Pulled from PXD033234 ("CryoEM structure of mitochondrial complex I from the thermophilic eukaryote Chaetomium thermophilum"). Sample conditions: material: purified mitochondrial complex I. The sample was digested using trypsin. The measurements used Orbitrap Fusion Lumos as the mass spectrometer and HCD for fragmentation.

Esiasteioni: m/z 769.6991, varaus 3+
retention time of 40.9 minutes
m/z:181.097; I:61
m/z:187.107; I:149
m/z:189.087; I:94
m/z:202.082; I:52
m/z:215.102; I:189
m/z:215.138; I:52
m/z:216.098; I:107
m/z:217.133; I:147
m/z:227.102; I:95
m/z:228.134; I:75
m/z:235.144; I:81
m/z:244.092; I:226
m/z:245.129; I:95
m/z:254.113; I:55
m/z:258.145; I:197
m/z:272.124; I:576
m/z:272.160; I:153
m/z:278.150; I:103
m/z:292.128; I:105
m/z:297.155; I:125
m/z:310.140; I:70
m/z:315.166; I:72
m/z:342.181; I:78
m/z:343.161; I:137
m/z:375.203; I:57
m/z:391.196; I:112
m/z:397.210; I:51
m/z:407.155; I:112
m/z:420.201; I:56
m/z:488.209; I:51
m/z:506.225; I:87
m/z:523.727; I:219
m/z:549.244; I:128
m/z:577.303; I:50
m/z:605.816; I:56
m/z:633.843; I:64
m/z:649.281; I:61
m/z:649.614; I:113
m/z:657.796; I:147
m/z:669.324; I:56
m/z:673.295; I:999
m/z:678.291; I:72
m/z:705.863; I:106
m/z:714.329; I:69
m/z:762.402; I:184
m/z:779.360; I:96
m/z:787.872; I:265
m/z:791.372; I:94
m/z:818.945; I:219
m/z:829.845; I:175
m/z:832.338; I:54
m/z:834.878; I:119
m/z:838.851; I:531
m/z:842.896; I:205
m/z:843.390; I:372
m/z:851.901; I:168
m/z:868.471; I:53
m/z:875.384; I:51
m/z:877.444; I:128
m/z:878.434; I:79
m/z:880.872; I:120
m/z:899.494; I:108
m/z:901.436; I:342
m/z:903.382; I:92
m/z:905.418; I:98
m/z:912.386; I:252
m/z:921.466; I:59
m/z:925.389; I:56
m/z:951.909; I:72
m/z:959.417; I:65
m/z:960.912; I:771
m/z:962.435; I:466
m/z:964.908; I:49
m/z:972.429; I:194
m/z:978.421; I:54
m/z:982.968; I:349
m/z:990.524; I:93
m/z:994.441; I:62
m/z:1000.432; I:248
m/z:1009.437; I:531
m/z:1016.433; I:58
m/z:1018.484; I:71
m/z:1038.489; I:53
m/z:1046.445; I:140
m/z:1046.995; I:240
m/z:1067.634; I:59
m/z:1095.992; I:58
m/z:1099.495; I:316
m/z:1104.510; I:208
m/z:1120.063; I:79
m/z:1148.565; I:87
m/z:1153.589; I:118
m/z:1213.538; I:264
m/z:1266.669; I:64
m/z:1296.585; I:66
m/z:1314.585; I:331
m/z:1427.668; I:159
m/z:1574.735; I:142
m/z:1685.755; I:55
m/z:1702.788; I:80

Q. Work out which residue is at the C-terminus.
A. Residue: arginine (R).

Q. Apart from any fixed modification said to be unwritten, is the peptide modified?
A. No modifications to list.

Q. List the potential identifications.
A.
#1 VDGAYVQFLTNHGNLEENMR - high

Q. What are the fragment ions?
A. 187.107 is a2, 215.102 is b2, 215.138 is int(LT), 216.098 is int(TN), 228.134 is int(VQ), 244.092 is int(EN), 254.113 is b3-H2O, 272.124 is b3, 292.128 is int(GAY), 315.166 is a4, 343.161 is b4, 375.203 is int(VQF), 391.196 is int(YVQ), 407.155 is int(DGAY), 420.201 is y3, 488.209 is b5-H2O, 506.225 is b5, 549.244 is y4, 649.281 is y11-NH3(2+), 657.796 is y11(2+), 678.291 is y5, 779.360 is y13-NH3(2+), 787.872 is y13(2+), 791.372 is y6, 842.896 is y14-H2O(2+), 843.390 is y14-NH3(2+), 851.901 is y14(2+), 901.436 is y15(2+), 905.418 is y7, 962.435 is y8, 982.968 is y16(2+), 1018.484 is y17(2+), 1038.489 is y18-NH3(2+), 1046.995 is y18(2+), 1095.992 is y19-NH3(2+), 1099.495 is y9, 1104.510 is y19(2+), 1213.538 is y10, 1296.585 is y11-H2O, 1314.585 is y11, 1427.668 is y12, 1574.735 is y13, 1685.755 is y14-NH3, 1702.788 is y14

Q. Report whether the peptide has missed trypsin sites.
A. Missed sites: 0.